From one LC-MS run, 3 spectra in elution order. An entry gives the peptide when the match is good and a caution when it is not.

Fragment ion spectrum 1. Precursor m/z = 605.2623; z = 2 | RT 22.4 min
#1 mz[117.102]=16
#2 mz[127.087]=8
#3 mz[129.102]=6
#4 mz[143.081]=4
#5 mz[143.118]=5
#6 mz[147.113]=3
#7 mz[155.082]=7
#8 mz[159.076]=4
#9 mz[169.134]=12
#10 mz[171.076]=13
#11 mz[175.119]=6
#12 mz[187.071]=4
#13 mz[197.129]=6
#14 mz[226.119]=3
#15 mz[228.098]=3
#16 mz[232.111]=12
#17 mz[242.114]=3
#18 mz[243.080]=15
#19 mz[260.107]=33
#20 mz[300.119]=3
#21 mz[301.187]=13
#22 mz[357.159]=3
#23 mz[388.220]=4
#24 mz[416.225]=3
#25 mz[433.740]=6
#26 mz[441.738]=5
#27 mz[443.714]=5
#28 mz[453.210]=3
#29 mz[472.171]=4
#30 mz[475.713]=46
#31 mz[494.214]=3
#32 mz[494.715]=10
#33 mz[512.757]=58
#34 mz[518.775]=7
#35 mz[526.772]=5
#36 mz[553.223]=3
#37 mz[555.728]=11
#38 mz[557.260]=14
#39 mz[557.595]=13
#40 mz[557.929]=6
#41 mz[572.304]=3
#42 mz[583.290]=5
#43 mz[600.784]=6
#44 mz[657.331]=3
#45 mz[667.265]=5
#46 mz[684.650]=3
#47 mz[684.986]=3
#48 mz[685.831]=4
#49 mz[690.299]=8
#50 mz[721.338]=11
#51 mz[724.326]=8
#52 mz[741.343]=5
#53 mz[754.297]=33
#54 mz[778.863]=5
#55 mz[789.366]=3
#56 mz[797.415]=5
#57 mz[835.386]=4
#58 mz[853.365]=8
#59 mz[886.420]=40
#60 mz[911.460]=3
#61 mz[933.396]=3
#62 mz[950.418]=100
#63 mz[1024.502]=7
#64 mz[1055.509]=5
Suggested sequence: VC[Carbamidomethyl]PVSNAM[Oxidation]C[Carbamidomethyl]R 99%
Explained intensity: 48%
Protein: EGF-containing fibulin-like extracellular matrix protein 1 (EFEMP1, Q12805)
Precursor neutral mass: 1208.510 Da
Ion assignments:
#1 mz[117.102]=16 (unassigned)
#2 mz[127.087]=8 (unassigned)
#3 mz[129.102]=6 (unassigned)
#4 mz[143.081]=4 (unassigned)
#5 mz[143.118]=5 (unassigned)
#6 mz[147.113]=3 (unassigned)
#7 mz[155.082]=7 (unassigned)
#8 mz[159.076]=4 (unassigned)
#9 mz[169.134]=12 (unassigned)
#10 mz[171.076]=13 (unassigned)
#11 mz[175.119]=6 (y1)
#12 mz[187.071]=4 (unassigned)
#13 mz[197.129]=6 (unassigned)
#14 mz[226.119]=3 (unassigned)
#15 mz[228.098]=3 (unassigned)
#16 mz[232.111]=12 (a2)
#17 mz[242.114]=3 (unassigned)
#18 mz[243.080]=15 (unassigned)
#19 mz[260.107]=33 (b2)
#20 mz[300.119]=3 (unassigned)
#21 mz[301.187]=13 (unassigned)
#22 mz[357.159]=3 (b3)
#23 mz[388.220]=4 (unassigned)
#24 mz[416.225]=3 (unassigned)
#25 mz[433.740]=6 (unassigned)
#26 mz[441.738]=5 (unassigned)
#27 mz[443.714]=5 (y8-CH4SO 2+)
#28 mz[453.210]=3 (unassigned)
#29 mz[472.171]=4 (unassigned)
#30 mz[475.713]=46 (y8 2+)
#31 mz[494.214]=3 (unassigned)
#32 mz[494.715]=10 (unassigned)
#33 mz[512.757]=58 (unassigned)
#34 mz[518.775]=7 (unassigned)
#35 mz[526.772]=5 (unassigned)
#36 mz[553.223]=3 (y4)
#37 mz[555.728]=11 (y9 2+)
#38 mz[557.260]=14 (unassigned)
#39 mz[557.595]=13 (unassigned)
#40 mz[557.929]=6 (unassigned)
#41 mz[572.304]=3 (unassigned)
#42 mz[583.290]=5 (unassigned)
#43 mz[600.784]=6 (unassigned)
#44 mz[657.331]=3 (unassigned)
#45 mz[667.265]=5 (y5)
#46 mz[684.650]=3 (unassigned)
#47 mz[684.986]=3 (unassigned)
#48 mz[685.831]=4 (unassigned)
#49 mz[690.299]=8 (y6-CH4SO)
#50 mz[721.338]=11 (unassigned)
#51 mz[724.326]=8 (unassigned)
#52 mz[741.343]=5 (unassigned)
#53 mz[754.297]=33 (y6)
#54 mz[778.863]=5 (unassigned)
#55 mz[789.366]=3 (y7-CH4SO)
#56 mz[797.415]=5 (unassigned)
#57 mz[835.386]=4 (unassigned)
#58 mz[853.365]=8 (y7)
#59 mz[886.420]=40 (y8-CH4SO)
#60 mz[911.460]=3 (unassigned)
#61 mz[933.396]=3 (y8-NH3)
#62 mz[950.418]=100 (y8)
#63 mz[1024.502]=7 (unassigned)
#64 mz[1055.509]=5 (unassigned)

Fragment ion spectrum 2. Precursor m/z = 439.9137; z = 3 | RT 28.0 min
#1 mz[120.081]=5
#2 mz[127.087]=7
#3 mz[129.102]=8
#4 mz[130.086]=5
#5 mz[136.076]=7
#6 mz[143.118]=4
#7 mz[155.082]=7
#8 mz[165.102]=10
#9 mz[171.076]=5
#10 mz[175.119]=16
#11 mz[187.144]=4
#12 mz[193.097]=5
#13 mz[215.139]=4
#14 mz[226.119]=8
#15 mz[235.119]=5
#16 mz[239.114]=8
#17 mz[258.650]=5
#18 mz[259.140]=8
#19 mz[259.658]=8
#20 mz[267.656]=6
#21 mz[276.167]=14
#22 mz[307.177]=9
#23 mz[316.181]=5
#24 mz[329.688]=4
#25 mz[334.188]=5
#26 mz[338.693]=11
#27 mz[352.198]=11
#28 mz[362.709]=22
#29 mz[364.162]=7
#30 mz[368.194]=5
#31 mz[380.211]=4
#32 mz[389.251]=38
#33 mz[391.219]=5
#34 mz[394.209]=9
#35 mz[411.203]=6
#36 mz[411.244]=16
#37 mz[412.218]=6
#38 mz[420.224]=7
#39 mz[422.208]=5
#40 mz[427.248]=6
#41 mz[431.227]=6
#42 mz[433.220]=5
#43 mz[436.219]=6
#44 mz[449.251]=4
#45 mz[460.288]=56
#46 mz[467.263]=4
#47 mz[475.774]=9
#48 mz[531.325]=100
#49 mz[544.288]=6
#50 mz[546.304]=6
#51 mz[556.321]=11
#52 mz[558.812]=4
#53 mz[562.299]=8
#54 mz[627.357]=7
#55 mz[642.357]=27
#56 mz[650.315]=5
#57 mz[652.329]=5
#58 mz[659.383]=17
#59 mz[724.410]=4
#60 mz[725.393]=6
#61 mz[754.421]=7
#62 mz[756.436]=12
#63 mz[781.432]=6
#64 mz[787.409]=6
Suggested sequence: ITHP[Oxidation]PPQAALTR 35%; ITHPP[Oxidation]PQAALTR 30%; ITHPPP[Oxidation]QAALTR 5%; other 30%
The doubt is over which residue is modified.
Precursor neutral mass: 1316.719 Da
Ion assignments (best match):
#1 mz[120.081]=5 (unassigned)
#2 mz[127.087]=7 (unassigned)
#3 mz[129.102]=8 (unassigned)
#4 mz[130.086]=5 (unassigned)
#5 mz[136.076]=7 (unassigned)
#6 mz[143.118]=4 (unassigned)
#7 mz[155.082]=7 (unassigned)
#8 mz[165.102]=10 (unassigned)
#9 mz[171.076]=5 (unassigned)
#10 mz[175.119]=16 (y1)
#11 mz[187.144]=4 (a2)
#12 mz[193.097]=5 (unassigned)
#13 mz[215.139]=4 (b2)
#14 mz[226.119]=8 (internal PQ)
#15 mz[235.119]=5 (unassigned)
#16 mz[239.114]=8 (internal TH)
#17 mz[258.650]=5 (unassigned)
#18 mz[259.140]=8 (y2-NH3)
#19 mz[259.658]=8 (unassigned)
#20 mz[267.656]=6 (unassigned)
#21 mz[276.167]=14 (y2)
#22 mz[307.177]=9 (unassigned)
#23 mz[316.181]=5 (unassigned)
#24 mz[329.688]=4 (unassigned)
#25 mz[334.188]=5 (b3-H2O)
#26 mz[338.693]=11 (unassigned)
#27 mz[352.198]=11 (b3)
#28 mz[362.709]=22 (unassigned)
#29 mz[364.162]=7 (unassigned)
#30 mz[368.194]=5 (internal PQAA)
#31 mz[380.211]=4 (unassigned)
#32 mz[389.251]=38 (y3)
#33 mz[391.219]=5 (unassigned)
#34 mz[394.209]=9 (b7 2+)
#35 mz[411.203]=6 (unassigned)
#36 mz[411.244]=16 (unassigned)
#37 mz[412.218]=6 (unassigned)
#38 mz[420.224]=7 (unassigned)
#39 mz[422.208]=5 (unassigned)
#40 mz[427.248]=6 (y8 2+)
#41 mz[431.227]=6 (unassigned)
#42 mz[433.220]=5 (unassigned)
#43 mz[436.219]=6 (internal P[Oxidation]PPQ)
#44 mz[449.251]=4 (unassigned)
#45 mz[460.288]=56 (y4)
#46 mz[467.263]=4 (unassigned)
#47 mz[475.774]=9 (unassigned)
#48 mz[531.325]=100 (y5)
#49 mz[544.288]=6 (b5-H2O)
#50 mz[546.304]=6 (unassigned)
#51 mz[556.321]=11 (unassigned)
#52 mz[558.812]=4 (unassigned)
#53 mz[562.299]=8 (b5)
#54 mz[627.357]=7 (unassigned)
#55 mz[642.357]=27 (y6-NH3)
#56 mz[650.315]=5 (unassigned)
#57 mz[652.329]=5 (unassigned)
#58 mz[659.383]=17 (y6)
#59 mz[724.410]=4 (unassigned)
#60 mz[725.393]=6 (unassigned)
#61 mz[754.421]=7 (unassigned)
#62 mz[756.436]=12 (y7)
#63 mz[781.432]=6 (unassigned)
#64 mz[787.409]=6 (b7)

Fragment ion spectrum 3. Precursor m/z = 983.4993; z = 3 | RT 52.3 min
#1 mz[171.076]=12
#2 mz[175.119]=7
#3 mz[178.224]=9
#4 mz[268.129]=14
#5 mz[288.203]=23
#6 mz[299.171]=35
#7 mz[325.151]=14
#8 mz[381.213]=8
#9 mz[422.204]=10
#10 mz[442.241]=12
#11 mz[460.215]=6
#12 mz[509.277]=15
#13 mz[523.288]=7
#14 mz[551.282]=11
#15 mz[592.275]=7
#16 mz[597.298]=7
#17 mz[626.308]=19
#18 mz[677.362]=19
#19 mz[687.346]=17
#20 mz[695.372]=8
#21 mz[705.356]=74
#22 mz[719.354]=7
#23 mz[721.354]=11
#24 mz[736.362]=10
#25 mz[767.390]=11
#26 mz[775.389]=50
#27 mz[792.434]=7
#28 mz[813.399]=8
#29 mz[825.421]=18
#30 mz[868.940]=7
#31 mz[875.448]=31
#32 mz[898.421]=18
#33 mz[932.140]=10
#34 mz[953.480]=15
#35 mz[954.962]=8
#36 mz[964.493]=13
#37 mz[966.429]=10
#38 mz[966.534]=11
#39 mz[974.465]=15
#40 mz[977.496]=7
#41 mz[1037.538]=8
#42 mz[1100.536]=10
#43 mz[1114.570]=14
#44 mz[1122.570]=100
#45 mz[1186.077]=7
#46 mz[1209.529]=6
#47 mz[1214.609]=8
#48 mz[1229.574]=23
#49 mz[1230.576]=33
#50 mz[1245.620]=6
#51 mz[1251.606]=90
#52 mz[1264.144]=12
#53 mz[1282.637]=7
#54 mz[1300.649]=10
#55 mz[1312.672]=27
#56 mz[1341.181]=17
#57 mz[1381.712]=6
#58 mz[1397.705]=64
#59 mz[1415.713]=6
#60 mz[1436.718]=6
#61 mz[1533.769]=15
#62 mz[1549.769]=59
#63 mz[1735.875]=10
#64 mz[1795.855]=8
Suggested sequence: GPP[Oxidation]GPP[Oxidation]GIP[Oxidation]GPAGISVP[Oxidation]GKP[Oxidation]GQQGPTGAP[Oxidation]GPR 60%; GP[Oxidation]PGPP[Oxidation]GIP[Oxidation]GPAGISVP[Oxidation]GKP[Oxidation]GQQGPTGAP[Oxidation]GPR 5%; other 35%
The doubt is over which residue is modified.
Precursor neutral mass: 2947.476 Da
Ion assignments (best match):
#1 mz[171.076]=12 (internal P[Oxidation]G)
#2 mz[175.119]=7 (y1)
#3 mz[178.224]=9 (unassigned)
#4 mz[268.129]=14 (b3)
#5 mz[288.203]=23 (unassigned)
#6 mz[299.171]=35 (internal P[Oxidation]GK)
#7 mz[325.151]=14 (b4)
#8 mz[381.213]=8 (internal PP[Oxidation]GI)
#9 mz[422.204]=10 (b5)
#10 mz[442.241]=12 (y4)
#11 mz[460.215]=6 (unassigned)
#12 mz[509.277]=15 (unassigned)
#13 mz[523.288]=7 (unassigned)
#14 mz[551.282]=11 (internal P[Oxidation]GPP[Oxidation]GI)
#15 mz[592.275]=7 (b7)
#16 mz[597.298]=7 (internal P[Oxidation]GKP[Oxidation]GQ)
#17 mz[626.308]=19 (y13 2+)
#18 mz[677.362]=19 (a8)
#19 mz[687.346]=17 (b8-H2O)
#20 mz[695.372]=8 (unassigned)
#21 mz[705.356]=74 (b8)
#22 mz[719.354]=7 (unassigned)
#23 mz[721.354]=11 (unassigned)
#24 mz[736.362]=10 (unassigned)
#25 mz[767.390]=11 (unassigned)
#26 mz[775.389]=50 (y16 2+)
#27 mz[792.434]=7 (unassigned)
#28 mz[813.399]=8 (unassigned)
#29 mz[825.421]=18 (y9)
#30 mz[868.940]=7 (unassigned)
#31 mz[875.448]=31 (unassigned)
#32 mz[898.421]=18 (unassigned)
#33 mz[932.140]=10 (y30 3+)
#34 mz[953.480]=15 (y10)
#35 mz[954.962]=8 (unassigned)
#36 mz[964.493]=13 (y31 3+)
#37 mz[966.429]=10 (unassigned)
#38 mz[966.534]=11 (unassigned)
#39 mz[974.465]=15 (unassigned)
#40 mz[977.496]=7 (precursor-H2O 3+)
#41 mz[1037.538]=8 (y22 2+)
#42 mz[1100.536]=10 (b13)
#43 mz[1114.570]=14 (unassigned)
#44 mz[1122.570]=100 (y24 2+)
#45 mz[1186.077]=7 (unassigned)
#46 mz[1209.529]=6 (unassigned)
#47 mz[1214.609]=8 (unassigned)
#48 mz[1229.574]=23 (unassigned)
#49 mz[1230.576]=33 (unassigned)
#50 mz[1245.620]=6 (b28-NH3 2+)
#51 mz[1251.606]=90 (y13)
#52 mz[1264.144]=12 (y27 2+)
#53 mz[1282.637]=7 (b15-H2O)
#54 mz[1300.649]=10 (b15)
#55 mz[1312.672]=27 (y28 2+)
#56 mz[1341.181]=17 (y29 2+)
#57 mz[1381.712]=6 (b16-H2O)
#58 mz[1397.705]=64 (y30 2+)
#59 mz[1415.713]=6 (unassigned)
#60 mz[1436.718]=6 (y15)
#61 mz[1533.769]=15 (unassigned)
#62 mz[1549.769]=59 (y16)
#63 mz[1735.875]=10 (y18)
#64 mz[1795.855]=8 (unassigned)

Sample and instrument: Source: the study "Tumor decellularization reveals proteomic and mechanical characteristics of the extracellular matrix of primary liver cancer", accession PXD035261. Sample species: Homo sapiens. Cleavage enzyme: trypsin. Measured on Orbitrap Fusion Lumos (HCD).